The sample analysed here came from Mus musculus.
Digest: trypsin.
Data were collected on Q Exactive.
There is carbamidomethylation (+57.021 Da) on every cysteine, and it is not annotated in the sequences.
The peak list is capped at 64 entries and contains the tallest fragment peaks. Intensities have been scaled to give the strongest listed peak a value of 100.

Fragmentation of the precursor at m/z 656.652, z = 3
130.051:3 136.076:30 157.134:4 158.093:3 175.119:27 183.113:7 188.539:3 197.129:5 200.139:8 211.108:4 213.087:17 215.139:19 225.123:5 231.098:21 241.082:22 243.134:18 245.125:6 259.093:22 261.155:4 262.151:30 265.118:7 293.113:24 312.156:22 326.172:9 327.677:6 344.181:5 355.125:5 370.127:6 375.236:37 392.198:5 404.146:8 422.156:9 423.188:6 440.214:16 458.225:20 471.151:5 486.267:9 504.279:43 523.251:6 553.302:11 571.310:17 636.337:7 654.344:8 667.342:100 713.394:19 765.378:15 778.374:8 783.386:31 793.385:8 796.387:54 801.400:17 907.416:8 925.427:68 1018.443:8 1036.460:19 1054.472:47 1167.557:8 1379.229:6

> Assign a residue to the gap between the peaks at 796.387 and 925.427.
A gap of 129.040 fits glutamate (E), residue mass 129.043.

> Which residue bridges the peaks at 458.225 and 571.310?
The step is 113.085; leucine or isoleucine (L/I) has residue mass 113.084 and matches it.

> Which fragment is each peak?
136.076 immonium Y; 158.093 y1-17; 175.119 y1; 197.129 IT-18 internal; 200.139 a2; 211.108 b2-17; 213.087 TE-18 internal; 215.139 IT internal; 225.123 EI-18 internal; 231.098 TE internal; 241.082 EE-18 internal; 243.134 EI internal; 245.125 y2-17; 259.093 EE internal; 262.151 y2; 265.118 EY-28 internal; 293.113 EY internal; 312.156 b3-17; 326.172 TEI-18 internal; 344.181 TEI internal; 375.236 y3; 404.146 EEY-18 internal; 422.156 EEY internal; 440.214 b4-18; 458.225 b4; 486.267 y4-18; 504.279 y4; 553.302 b5-18; 571.310 b5; 654.344 b6-18; 667.342 y5; 778.374 y6-18; 783.386 b7-18; 796.387 y6; 801.400 b7; 907.416 y7-18; 925.427 y7; 1036.460 y8-18; 1054.472 y8; 1167.557 y9

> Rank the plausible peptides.
QVTEITEIEEEYEISR (confident)

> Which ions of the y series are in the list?
y1, y2, y3, y4, y5, y6, y7, y8 and y9.